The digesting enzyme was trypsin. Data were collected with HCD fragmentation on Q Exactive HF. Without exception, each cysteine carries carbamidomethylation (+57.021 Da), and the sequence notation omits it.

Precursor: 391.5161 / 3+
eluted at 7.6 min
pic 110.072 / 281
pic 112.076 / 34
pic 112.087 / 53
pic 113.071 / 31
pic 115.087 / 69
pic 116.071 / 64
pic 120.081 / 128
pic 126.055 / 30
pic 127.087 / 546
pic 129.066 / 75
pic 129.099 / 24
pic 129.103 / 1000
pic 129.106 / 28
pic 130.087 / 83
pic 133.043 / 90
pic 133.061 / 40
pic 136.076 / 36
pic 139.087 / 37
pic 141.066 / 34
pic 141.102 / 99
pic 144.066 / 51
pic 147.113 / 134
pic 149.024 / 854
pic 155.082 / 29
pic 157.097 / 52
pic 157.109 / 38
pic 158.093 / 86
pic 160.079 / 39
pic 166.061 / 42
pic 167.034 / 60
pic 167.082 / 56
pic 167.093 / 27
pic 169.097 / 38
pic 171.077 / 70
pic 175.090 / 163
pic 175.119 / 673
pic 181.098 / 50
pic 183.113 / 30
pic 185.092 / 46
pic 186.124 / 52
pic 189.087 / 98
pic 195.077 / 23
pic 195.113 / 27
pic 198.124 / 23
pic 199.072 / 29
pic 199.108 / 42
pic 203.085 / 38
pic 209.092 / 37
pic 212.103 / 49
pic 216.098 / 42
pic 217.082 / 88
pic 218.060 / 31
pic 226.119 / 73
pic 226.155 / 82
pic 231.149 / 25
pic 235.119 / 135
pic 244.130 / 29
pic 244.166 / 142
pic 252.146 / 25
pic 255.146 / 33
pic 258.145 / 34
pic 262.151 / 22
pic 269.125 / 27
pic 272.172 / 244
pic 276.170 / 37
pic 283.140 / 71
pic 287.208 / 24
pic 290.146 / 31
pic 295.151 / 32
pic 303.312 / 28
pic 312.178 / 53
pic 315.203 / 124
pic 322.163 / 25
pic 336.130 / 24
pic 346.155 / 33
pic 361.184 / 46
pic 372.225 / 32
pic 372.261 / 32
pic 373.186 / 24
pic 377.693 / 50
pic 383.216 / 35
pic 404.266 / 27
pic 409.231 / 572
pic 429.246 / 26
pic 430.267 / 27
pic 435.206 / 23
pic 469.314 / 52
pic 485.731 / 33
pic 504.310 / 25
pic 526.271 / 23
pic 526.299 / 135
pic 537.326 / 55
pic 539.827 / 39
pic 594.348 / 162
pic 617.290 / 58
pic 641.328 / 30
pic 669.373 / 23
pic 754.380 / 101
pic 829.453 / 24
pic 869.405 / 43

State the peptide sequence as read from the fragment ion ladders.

With a charge of 3+, the precursor at m/z 391.5161 amounts to 1171.526 Da as a neutral molecule.

The y ladder begins at 19.018 (water plus a proton) and is read from the C-terminus:
y1 175.119: +156.101 = R
y2 312.178: +137.059 = H
y3 409.231: +97.053 = P
y4 537.326: +128.095 = K
y5 594.348: +57.022 = G
y6 754.380: +160.032 = C(+57.02)
y7 869.405: +115.025 = D
What is left from the last y ion to MH+: 303.13 = a gap that could be M(+15.99) + R

Result: [303.13]DCGKPHR, incomplete where a mass is shown.

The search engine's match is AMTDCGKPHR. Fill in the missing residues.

Gap 303.13 -> AMT (303.125)
Whole peptide: calculated 1171.523 Da, measured 1171.526.

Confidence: very strong
Ions assigned: 110.072 [imm H], 112.087 [imm R-17], 133.043 [imm C(cam)], 157.109 [y1-18], 158.093 [y1-17], 175.090 [a2], 175.119 [y1], 203.085 [b2], 295.151 [y2-17], 312.178 [y2], 346.155 [internal-CGK], 377.693 [y6(2+)], 409.231 [y3], 435.206 [y7(2+)], 485.731 [y8(2+)], 537.326 [y4], 594.348 [y5], 754.380 [y6], 869.405 [y7]